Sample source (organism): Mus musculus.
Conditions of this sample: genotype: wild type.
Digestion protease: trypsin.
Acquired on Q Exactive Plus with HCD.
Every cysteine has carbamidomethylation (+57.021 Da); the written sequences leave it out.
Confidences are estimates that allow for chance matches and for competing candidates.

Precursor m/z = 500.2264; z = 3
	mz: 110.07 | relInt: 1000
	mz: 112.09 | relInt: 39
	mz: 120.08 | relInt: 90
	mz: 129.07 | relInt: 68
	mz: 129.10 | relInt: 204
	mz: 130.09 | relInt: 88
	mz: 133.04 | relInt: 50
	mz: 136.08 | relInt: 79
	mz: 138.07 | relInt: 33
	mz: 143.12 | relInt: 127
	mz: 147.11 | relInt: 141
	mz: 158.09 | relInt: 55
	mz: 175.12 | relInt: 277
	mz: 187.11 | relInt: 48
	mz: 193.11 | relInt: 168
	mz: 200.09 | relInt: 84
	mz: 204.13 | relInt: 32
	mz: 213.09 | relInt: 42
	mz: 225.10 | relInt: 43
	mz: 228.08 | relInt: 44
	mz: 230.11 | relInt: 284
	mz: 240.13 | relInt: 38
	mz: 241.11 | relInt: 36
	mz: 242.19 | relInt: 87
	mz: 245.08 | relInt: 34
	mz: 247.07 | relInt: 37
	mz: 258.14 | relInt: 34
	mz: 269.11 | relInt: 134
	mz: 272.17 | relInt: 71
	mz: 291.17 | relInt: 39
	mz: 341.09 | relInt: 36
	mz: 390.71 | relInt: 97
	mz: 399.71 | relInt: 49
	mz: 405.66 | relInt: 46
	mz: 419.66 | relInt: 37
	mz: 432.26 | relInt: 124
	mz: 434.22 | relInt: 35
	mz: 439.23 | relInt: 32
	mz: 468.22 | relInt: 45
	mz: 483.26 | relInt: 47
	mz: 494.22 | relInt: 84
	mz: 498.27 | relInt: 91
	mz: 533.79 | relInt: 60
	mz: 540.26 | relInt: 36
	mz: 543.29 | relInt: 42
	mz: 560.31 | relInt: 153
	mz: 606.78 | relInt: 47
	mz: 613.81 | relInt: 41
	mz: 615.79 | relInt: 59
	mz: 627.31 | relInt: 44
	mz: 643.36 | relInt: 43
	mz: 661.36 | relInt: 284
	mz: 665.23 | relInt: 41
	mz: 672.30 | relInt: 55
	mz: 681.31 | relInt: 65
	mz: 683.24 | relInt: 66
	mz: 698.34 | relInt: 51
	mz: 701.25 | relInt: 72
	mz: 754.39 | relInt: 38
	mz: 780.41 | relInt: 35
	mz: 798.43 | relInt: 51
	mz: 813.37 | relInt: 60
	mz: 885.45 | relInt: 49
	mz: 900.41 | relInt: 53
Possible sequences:
- HMN[Deamidated]ETSHTQGSLR (confidence 0.95)
Modified residues: deamidation on N3 | Molecular formula: C59H95N21O23S | Monoisotopic mass: 1497.6630 Da | Precursor mass error: -3.8 ppm | Source protein: BDNF/NT-3 growth factors receptor (Ntrk2, P15209) | Protein positions: 239-251 | Taxon: Mus musculus | Stretches of unproven order: N3-T5, G10-L12
Fragment ions:
	mz: 110.07 | relInt: 1000 | label: immonium H
	mz: 112.09 | relInt: 39 | label: immonium R-NH3
	mz: 120.08 | relInt: 90 | label: ?
	mz: 129.07 | relInt: 68 | label: ?
	mz: 129.10 | relInt: 204 | label: ?
	mz: 130.09 | relInt: 88 | label: ?
	mz: 133.04 | relInt: 50 | label: ?
	mz: 136.08 | relInt: 79 | label: ?
	mz: 138.07 | relInt: 33 | label: ?
	mz: 143.12 | relInt: 127 | label: ?
	mz: 147.11 | relInt: 141 | label: ?
	mz: 158.09 | relInt: 55 | label: y1-NH3
	mz: 175.12 | relInt: 277 | label: y1
	mz: 187.11 | relInt: 48 | label: ?
	mz: 193.11 | relInt: 168 | label: ?
	mz: 200.09 | relInt: 84 | label: ?
	mz: 204.13 | relInt: 32 | label: ?
	mz: 213.09 | relInt: 42 | label: ?
	mz: 225.10 | relInt: 43 | label: SH internal
	mz: 228.08 | relInt: 44 | label: ?
	mz: 230.11 | relInt: 284 | label: TQ internal
	mz: 240.13 | relInt: 38 | label: GSL-H2O internal
	mz: 241.11 | relInt: 36 | label: a2
	mz: 242.19 | relInt: 87 | label: ?
	mz: 245.08 | relInt: 34 | label: N[Deamidated]E internal
	mz: 247.07 | relInt: 37 | label: MN[Deamidated] internal
	mz: 258.14 | relInt: 34 | label: GSL internal
	mz: 269.11 | relInt: 134 | label: b2
	mz: 272.17 | relInt: 71 | label: ?
	mz: 291.17 | relInt: 39 | label: ?
	mz: 341.09 | relInt: 36 | label: ?
	mz: 390.71 | relInt: 97 | label: y7-H2O++
	mz: 399.71 | relInt: 49 | label: y7++
	mz: 405.66 | relInt: 46 | label: ?
	mz: 419.66 | relInt: 37 | label: b7++
	mz: 432.26 | relInt: 124 | label: y4
	mz: 434.22 | relInt: 35 | label: y8-H2O++
	mz: 439.23 | relInt: 32 | label: ?
	mz: 468.22 | relInt: 45 | label: ?
	mz: 483.26 | relInt: 47 | label: ?
	mz: 494.22 | relInt: 84 | label: precursor-H2O+++
	mz: 498.27 | relInt: 91 | label: ?
	mz: 533.79 | relInt: 60 | label: ?
	mz: 540.26 | relInt: 36 | label: ?
	mz: 543.29 | relInt: 42 | label: y5-NH3
	mz: 560.31 | relInt: 153 | label: y5
	mz: 606.78 | relInt: 47 | label: y11-H2O++
	mz: 613.81 | relInt: 41 | label: ?
	mz: 615.79 | relInt: 59 | label: y11++
	mz: 627.31 | relInt: 44 | label: ?
	mz: 643.36 | relInt: 43 | label: y6-H2O
	mz: 661.36 | relInt: 284 | label: y6
	mz: 665.23 | relInt: 41 | label: ?
	mz: 672.30 | relInt: 55 | label: y12-H2O++
	mz: 681.31 | relInt: 65 | label: y12++
	mz: 683.24 | relInt: 66 | label: b6-H2O
	mz: 698.34 | relInt: 51 | label: ?
	mz: 701.25 | relInt: 72 | label: b6
	mz: 754.39 | relInt: 38 | label: ?
	mz: 780.41 | relInt: 35 | label: y7-H2O
	mz: 798.43 | relInt: 51 | label: y7
	mz: 813.37 | relInt: 60 | label: ?
	mz: 885.45 | relInt: 49 | label: y8
	mz: 900.41 | relInt: 53 | label: ?